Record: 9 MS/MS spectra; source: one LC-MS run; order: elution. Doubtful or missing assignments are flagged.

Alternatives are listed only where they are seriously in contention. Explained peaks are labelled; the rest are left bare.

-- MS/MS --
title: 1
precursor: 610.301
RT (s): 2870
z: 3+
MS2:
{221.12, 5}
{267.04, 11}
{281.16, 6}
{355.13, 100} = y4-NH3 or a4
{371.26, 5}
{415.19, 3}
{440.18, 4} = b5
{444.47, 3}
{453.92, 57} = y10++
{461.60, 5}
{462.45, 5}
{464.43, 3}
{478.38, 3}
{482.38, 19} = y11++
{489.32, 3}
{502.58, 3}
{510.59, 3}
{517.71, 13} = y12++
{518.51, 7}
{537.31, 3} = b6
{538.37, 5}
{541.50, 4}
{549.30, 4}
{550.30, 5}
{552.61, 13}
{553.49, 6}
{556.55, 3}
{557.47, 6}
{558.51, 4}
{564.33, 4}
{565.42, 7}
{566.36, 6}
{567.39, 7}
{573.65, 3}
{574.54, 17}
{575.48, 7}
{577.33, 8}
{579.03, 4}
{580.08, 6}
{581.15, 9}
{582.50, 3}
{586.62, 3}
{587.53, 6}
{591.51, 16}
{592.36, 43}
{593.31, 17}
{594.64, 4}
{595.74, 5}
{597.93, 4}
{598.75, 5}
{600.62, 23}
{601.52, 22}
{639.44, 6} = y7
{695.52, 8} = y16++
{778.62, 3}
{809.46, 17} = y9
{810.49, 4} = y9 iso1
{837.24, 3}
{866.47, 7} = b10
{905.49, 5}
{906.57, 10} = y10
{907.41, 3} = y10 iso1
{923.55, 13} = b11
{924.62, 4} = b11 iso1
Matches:
1. VGP[Oxidation]P[Oxidation]GPSGNAGPP[Oxidation]GPP[Oxidation]GPAGK (prob. 30%)

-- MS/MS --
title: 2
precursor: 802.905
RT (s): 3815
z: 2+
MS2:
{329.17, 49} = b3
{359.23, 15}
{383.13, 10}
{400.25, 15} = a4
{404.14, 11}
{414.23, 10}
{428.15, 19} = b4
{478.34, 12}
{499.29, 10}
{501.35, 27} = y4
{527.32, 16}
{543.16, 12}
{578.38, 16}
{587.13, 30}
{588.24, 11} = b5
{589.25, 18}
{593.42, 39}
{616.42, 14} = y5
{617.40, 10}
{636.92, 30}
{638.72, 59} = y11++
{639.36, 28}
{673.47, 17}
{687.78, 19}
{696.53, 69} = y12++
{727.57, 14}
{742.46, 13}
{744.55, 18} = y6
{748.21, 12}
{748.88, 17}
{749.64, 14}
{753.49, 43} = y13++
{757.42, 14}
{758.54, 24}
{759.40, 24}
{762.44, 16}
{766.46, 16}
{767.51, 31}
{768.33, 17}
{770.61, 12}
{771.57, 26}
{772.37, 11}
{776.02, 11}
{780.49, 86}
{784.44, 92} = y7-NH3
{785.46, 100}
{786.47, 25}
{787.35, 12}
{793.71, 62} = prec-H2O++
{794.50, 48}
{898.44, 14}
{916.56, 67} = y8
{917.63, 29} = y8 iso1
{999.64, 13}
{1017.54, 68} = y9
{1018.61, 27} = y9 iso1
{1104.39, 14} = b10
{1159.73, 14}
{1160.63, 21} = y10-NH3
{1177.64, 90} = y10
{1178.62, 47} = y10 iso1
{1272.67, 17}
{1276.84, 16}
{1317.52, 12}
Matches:
1. VNDVC[Carbamidomethyl]TN[Deamidated]GQDLIKK (prob. 98%)
Chemical formula: C66H113N19O25S

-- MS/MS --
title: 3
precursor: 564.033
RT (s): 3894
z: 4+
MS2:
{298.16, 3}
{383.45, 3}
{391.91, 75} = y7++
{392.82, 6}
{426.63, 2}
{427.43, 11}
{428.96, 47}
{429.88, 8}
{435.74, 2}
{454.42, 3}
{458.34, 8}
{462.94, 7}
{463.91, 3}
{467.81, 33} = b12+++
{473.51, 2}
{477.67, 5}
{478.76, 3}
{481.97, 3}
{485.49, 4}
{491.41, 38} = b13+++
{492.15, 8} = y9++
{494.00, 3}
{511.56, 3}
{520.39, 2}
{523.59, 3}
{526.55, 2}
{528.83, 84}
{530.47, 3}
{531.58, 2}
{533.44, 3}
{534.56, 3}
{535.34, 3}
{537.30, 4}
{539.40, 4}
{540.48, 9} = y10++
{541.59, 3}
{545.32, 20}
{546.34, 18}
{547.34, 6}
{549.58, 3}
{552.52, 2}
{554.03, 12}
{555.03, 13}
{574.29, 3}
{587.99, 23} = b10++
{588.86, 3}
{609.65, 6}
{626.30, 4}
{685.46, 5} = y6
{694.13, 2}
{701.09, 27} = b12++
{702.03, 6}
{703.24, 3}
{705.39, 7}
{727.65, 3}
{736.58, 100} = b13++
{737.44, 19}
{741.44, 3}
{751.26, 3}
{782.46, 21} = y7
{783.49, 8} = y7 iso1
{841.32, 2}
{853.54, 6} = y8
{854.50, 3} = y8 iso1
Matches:
1. TC[Propionamide]RPEGHPPQPEAPQEPALK (prob. 65%)

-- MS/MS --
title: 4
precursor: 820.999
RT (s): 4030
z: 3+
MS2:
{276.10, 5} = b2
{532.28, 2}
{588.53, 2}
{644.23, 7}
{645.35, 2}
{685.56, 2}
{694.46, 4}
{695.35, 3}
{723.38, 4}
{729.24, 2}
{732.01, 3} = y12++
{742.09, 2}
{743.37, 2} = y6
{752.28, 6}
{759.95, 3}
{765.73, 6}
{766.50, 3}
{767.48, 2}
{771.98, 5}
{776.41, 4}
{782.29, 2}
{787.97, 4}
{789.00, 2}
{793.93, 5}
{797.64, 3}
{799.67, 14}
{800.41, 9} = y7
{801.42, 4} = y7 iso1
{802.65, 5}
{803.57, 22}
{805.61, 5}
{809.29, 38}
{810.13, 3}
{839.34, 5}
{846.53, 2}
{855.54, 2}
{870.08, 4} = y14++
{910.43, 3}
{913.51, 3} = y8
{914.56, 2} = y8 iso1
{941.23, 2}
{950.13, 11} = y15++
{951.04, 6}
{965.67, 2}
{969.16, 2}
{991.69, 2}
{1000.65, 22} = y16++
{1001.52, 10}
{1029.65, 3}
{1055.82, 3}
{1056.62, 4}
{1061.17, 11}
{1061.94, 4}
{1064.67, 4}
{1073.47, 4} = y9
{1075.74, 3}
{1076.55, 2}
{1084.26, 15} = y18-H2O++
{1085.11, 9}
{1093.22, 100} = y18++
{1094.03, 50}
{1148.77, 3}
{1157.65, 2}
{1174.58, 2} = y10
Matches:
1. FQGQ[Deamidated]TC[Carbamidomethyl]EM[Oxidation]C[Carbamidomethyl]QTC[Carbamidomethyl]LGVC[Carbamidomethyl]AEHK (prob. 55%)
2. FQGQTC[Carbamidomethyl]EM[Oxidation]C[Carbamidomethyl]Q[Deamidated]TC[Carbamidomethyl]LGVC[Carbamidomethyl]AEHK (prob. 20%)
3. FQGQTC[Carbamidomethyl]EM[Oxidation]C[Carbamidomethyl]QTC[Carbamidomethyl]LGVC[Carbamidomethyl]AEHK as its M+1 isotope (prob. 15%)
4. FQ[Deamidated]GQTC[Carbamidomethyl]EM[Oxidation]C[Carbamidomethyl]QTC[Carbamidomethyl]LGVC[Carbamidomethyl]AEHK (prob. 5%)

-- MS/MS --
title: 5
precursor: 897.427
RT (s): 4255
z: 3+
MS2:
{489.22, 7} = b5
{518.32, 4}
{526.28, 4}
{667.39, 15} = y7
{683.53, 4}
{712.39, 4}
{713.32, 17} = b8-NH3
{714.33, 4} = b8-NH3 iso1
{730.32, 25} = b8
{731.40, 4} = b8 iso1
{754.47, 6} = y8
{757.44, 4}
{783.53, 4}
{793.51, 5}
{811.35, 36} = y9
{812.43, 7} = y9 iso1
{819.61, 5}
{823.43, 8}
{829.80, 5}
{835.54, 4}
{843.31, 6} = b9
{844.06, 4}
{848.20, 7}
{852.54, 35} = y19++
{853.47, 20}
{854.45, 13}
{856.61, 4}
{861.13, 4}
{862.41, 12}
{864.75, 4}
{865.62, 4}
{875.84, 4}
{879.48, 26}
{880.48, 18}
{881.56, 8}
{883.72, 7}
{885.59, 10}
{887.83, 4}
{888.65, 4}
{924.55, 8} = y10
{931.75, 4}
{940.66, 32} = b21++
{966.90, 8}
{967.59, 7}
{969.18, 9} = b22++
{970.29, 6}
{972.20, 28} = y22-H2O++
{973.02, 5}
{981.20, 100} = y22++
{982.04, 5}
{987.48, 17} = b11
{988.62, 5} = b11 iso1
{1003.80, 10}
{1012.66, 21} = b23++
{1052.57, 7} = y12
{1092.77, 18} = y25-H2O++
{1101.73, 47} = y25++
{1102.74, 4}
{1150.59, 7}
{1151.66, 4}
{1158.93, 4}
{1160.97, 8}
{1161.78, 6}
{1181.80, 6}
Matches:
1. GFP[Oxidation]GNP[Oxidation]GAP[Oxidation]GSP[Oxidation]GPAGQQGAIGSP[Oxidation]GPAGPR (prob. 35%)

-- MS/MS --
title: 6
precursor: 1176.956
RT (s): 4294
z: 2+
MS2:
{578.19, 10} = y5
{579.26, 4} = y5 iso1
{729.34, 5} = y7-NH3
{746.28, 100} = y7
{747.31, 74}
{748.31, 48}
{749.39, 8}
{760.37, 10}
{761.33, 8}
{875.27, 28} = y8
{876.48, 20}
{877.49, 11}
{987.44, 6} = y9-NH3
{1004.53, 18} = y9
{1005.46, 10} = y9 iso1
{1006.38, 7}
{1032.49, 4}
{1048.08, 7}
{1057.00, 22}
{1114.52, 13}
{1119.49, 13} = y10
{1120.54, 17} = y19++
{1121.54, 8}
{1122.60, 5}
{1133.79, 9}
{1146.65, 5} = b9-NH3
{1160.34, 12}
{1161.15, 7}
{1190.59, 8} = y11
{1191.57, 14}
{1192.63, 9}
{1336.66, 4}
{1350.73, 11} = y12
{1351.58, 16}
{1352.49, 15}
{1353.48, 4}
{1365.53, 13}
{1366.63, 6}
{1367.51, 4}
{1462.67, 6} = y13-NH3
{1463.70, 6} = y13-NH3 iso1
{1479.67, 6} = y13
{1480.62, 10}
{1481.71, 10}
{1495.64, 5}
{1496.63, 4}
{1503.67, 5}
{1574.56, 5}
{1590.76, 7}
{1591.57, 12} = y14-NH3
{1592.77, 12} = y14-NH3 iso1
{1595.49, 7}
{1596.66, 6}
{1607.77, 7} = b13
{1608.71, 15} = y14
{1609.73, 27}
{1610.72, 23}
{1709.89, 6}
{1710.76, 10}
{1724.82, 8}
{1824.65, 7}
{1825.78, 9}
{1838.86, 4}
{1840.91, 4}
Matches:
1. LEC[Carbamidomethyl]IDND[Methyl]EC[Carbamidomethyl]ADEEPAC[Carbamidomethyl]EGGR (prob. 20%)
2. LE[Methyl]C[Carbamidomethyl]IDNDEC[Carbamidomethyl]ADEEPAC[Carbamidomethyl]EGGR (prob. 5%)
3. LEC[Carbamidomethyl]ID[Methyl]NDEC[Carbamidomethyl]ADEEPAC[Carbamidomethyl]EGGR (prob. 5%)
The peaks do not settle the modification site.

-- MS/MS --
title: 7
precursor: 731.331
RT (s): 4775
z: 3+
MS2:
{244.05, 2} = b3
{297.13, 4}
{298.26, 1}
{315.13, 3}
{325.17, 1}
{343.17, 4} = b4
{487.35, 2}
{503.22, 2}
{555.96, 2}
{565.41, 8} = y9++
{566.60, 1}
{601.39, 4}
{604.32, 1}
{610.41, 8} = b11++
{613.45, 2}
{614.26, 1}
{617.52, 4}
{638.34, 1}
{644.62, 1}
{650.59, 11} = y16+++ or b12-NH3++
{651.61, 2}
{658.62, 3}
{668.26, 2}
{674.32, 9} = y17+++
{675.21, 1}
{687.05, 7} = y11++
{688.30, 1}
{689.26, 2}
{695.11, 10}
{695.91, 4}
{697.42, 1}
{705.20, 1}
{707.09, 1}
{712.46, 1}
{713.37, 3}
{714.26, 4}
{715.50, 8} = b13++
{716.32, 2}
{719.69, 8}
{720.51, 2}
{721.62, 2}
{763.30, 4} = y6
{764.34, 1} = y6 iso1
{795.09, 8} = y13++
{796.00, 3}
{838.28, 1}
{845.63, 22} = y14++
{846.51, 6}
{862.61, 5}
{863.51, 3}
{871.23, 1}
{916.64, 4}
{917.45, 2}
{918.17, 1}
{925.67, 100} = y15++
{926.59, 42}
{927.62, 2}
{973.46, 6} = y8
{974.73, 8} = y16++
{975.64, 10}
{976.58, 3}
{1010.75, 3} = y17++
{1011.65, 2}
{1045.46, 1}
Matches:
1. GDAVC[Carbamidomethyl]TESGWRPLPSC[Propionamide]EEK (prob. 70%)

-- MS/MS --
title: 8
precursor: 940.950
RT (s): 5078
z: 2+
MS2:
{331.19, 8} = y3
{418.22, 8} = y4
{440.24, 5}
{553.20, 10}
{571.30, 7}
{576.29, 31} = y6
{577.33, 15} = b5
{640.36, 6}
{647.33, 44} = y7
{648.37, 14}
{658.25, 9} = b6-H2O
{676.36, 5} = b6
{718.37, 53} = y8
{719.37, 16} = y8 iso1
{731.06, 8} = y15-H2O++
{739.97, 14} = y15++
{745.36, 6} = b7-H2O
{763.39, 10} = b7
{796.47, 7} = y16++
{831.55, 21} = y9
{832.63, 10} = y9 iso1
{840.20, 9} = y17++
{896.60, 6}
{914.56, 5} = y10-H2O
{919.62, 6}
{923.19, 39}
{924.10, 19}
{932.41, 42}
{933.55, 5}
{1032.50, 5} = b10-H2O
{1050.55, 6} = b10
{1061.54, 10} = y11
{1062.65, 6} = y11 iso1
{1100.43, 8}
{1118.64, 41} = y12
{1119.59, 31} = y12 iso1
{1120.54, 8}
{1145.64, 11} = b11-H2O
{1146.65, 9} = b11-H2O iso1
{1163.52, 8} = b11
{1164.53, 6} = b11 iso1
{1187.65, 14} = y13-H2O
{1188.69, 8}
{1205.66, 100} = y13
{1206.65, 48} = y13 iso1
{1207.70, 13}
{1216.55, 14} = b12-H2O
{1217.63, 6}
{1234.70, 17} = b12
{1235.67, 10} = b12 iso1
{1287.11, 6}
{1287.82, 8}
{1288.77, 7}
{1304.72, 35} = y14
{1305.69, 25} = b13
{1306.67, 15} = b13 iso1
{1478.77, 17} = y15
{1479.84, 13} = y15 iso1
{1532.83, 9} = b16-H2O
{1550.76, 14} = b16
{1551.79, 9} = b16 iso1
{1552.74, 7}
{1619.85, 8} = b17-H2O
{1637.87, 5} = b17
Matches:
1. DSSLC[Propionamide]VSGETLAAGTSSPK (prob. 90%)
Chemical formula: C76H129N21O32S; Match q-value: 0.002

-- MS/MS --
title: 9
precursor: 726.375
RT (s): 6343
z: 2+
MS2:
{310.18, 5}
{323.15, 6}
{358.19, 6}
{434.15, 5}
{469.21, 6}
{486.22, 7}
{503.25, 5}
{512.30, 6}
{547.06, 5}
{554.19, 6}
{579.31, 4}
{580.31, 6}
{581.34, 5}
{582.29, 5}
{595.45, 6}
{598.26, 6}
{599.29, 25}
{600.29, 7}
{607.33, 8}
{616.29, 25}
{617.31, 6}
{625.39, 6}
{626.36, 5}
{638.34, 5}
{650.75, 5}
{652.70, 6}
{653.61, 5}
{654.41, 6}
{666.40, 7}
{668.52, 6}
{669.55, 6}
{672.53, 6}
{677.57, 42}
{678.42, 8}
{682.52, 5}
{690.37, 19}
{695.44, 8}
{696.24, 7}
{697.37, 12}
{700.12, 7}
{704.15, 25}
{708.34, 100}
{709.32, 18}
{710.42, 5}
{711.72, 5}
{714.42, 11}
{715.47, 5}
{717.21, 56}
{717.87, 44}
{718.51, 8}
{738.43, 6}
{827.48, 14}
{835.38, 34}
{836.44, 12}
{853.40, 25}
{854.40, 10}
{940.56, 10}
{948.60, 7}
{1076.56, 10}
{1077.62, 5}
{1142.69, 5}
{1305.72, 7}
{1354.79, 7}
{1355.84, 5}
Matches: no peptide assigned

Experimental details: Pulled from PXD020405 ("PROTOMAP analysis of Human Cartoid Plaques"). Organism: Homo sapiens. Recorded for this sample: material: carotid atherosclerotic plaque tissue; clinical group: carotid atherosclerosis; method: SDS-PAGE in-gel tryptic digest, label-free LC-MS/MS; fraction: gel band 3. Protease for the digest: trypsin. Frag. method: CID. Low-resolution MS/MS; allow 0.5 m/z on fragment masses.